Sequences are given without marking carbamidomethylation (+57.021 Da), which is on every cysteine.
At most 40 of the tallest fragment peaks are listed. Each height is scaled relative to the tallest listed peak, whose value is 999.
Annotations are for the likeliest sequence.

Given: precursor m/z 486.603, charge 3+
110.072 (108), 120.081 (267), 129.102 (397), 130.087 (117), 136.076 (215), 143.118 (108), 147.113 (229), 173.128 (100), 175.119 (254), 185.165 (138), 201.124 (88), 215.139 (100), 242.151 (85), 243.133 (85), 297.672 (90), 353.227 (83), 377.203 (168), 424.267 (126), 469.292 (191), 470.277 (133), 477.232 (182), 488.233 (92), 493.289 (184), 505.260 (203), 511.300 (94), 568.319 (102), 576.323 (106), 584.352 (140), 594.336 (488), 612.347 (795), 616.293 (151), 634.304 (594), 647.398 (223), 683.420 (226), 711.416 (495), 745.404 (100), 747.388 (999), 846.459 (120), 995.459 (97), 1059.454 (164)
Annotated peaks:
m/z 147.113: y1
m/z 377.203: y3
m/z 505.260: y4
m/z 634.304: y5
m/z 747.388: y6
m/z 846.459: y7
m/z 353.227: b3
m/z 424.267: b4
m/z 511.300: b5
m/z 612.347: b6
m/z 711.416: b7
m/z 129.102: y1-H2O
m/z 130.087: y1-NH3
m/z 488.233: y4-NH3
m/z 616.293: y5-H2O
m/z 493.289: b5-H2O
m/z 594.336: b6-H2O
m/z 297.672: b6-H2O^2
m/z 584.352: a6
m/z 683.420: a7
m/z 173.128: int(TV-CO)
m/z 201.124: int(TV)
m/z 215.139: int(LE-CO)
m/z 243.133: int(LE)
Suggested sequence: RPVASTVLEQTEK
Probability: 0.99
Competing matches: none
Elemental formula: C62H108N18O22 | Calculated mass: 1456.7886 Da | Bond coverage: 9 of 12 | Order not fixed by the main ion series: R1-V3, T11-E12

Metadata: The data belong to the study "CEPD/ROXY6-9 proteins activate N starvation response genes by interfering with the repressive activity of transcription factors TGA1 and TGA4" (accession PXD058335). Organism: Arabidopsis thaliana. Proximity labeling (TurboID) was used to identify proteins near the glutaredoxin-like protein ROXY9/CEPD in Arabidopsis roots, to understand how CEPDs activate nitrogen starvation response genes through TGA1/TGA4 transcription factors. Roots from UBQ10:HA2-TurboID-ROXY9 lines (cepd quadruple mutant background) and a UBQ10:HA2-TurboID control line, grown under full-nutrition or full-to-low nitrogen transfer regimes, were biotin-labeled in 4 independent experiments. The sample: strain: Col-0; material: root; treatment: biotin 150 µM, 1 h; extract: streptavidin pull-down of biotinylated proteins. The protease used was trypsin. Spectrometer: Q Exactive HF. The peak lists were processed by MaxQuant, which moves fragments of known charge to their 1+ m/z.